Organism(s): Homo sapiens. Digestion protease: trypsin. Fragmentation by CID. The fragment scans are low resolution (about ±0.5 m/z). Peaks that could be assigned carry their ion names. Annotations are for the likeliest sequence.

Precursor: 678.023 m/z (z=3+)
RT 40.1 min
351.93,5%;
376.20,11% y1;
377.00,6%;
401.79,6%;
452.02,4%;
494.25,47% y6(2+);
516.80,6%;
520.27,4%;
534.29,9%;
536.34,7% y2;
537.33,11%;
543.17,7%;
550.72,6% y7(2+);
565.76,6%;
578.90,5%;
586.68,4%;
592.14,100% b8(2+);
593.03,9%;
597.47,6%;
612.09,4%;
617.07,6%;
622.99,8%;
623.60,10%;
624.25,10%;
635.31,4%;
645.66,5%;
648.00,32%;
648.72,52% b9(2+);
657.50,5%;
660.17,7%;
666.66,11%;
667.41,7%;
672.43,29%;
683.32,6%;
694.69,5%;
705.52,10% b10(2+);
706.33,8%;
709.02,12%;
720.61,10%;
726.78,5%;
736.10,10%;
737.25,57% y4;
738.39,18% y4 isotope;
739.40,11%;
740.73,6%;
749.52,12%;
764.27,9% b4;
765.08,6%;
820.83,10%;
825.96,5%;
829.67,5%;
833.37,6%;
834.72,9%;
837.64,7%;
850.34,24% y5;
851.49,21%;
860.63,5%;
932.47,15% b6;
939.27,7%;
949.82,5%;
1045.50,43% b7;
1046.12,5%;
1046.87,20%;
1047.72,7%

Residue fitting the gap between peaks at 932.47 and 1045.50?
They sit 113.03 apart, and that matches leucine or isoleucine (L/I) (residue mass 113.08).

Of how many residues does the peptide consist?
13 residues.

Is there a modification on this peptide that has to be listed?
Yes; a TMT 6/10/11-plex tag on the N-terminus, carbamidomethylation on C12 and a TMT 6/10/11-plex tag on K13.

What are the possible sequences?
(+229.16)-EEEFPALHLNSC(+57.02)K(+229.16)
Confidence: 0.99
Next best: none

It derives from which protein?
Sodium-dependent neutral amino acid transporter B(0)AT2 (SLC6A15, Q9H2J7), residues 415 to 427.

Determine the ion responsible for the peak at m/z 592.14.
The m/z 592.14 peak is b8(2+), meaning the first 8 residues (EEEFPALH), charge 2+.